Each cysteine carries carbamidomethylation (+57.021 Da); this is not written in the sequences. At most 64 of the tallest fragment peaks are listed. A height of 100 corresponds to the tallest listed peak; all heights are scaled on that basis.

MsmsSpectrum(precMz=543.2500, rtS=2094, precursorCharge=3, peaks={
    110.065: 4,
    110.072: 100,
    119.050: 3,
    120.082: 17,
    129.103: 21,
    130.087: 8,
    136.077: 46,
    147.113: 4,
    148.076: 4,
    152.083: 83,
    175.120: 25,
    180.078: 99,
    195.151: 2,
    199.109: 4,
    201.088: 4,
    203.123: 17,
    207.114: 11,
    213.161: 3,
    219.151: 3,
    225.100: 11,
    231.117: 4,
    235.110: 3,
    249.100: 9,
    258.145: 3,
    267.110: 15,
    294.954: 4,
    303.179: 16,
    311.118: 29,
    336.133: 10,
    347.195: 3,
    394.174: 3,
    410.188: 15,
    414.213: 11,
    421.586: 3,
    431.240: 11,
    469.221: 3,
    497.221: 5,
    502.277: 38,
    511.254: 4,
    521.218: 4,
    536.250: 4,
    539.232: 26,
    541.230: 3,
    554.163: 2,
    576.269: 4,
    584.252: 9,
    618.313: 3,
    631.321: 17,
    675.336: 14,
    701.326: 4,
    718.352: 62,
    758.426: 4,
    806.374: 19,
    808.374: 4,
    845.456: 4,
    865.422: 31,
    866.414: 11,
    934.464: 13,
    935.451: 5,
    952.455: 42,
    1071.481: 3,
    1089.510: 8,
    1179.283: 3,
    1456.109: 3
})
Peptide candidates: {"(ac)-HMVEHSFSEAQGAR": "very strong"}
Calculated monoisotopic mass: 1626.7209 Da | Mass error: +4.5 ppm | Share of listed intensity explained: 75% | Bonds covered: 12 of 13 | From protein: Matrilin-4 (MATN4, O95460) | Order not shown by the fragments: G12-A13
Fragment matches:
mz,ion
110.072,Imm-H
180.078,b1
152.083,a1
718.352,y7
952.455,y9
502.277,y5
865.422,y8
311.118,b2
539.232,b4
175.120,y1
631.321,y6
203.123,int. MV-CO
120.082,Imm-F
303.179,y3
267.110,int. EH
410.188,b3
225.100,int. HS
431.240,y4
414.213,y4-NH3
207.114,int. SF-CO
249.100,int. EH-H2O
1089.510,y10
497.221,int. MVEH
536.250,y10-H2O(2+)
201.088,int. EA
521.218,b4-H2O
701.326,y7-NH3
231.117,int. MV
235.110,int. SF

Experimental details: Source organism: Homo sapiens. The peptides result from digestion with trypsin. Fragmented using HCD.